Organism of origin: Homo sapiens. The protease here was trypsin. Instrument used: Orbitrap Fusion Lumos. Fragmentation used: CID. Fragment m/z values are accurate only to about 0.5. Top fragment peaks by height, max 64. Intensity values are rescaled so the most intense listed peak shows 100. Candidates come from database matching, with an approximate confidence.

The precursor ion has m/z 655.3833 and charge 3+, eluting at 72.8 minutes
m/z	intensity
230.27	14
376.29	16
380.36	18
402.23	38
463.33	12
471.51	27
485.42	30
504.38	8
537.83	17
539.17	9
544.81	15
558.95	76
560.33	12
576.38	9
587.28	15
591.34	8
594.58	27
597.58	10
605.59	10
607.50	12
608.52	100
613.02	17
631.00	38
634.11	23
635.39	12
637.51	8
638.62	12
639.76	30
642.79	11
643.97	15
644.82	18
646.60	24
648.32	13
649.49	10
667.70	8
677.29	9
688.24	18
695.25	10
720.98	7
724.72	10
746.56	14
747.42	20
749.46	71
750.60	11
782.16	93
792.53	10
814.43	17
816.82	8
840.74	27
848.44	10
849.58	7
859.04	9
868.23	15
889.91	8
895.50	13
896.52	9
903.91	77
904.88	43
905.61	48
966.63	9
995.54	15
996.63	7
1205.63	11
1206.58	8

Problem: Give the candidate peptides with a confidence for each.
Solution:
1. (tmt)-GDK(tmt)PIFVPLSNYR - near certain, 99%

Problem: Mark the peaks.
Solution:
b7^2: 608.52
y11^2: 782.16
b6^2: 558.95
y6: 749.46
b2: 402.23
b5^2: 485.42
b3^2: 380.36
b11^2: 814.43
y8: 995.54
b12^2: 895.50
y5-NH3: 635.39
y12^3: 560.33
y6 13C: 750.60
y10: 1205.63
y7: 848.44
y4: 539.17
y10 13C: 1206.58
y8 13C: 996.63

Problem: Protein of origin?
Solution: Napsin-A (NAPSA, O96009), residues 62 to 74.

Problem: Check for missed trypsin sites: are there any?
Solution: Zero.

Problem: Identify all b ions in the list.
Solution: b2, b3, b5, b6, b7, b11 and b12.

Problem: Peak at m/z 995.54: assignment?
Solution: m/z 995.54 is assigned as y8, that is, the last 8 residues (FVPLSNYR), charge 1+.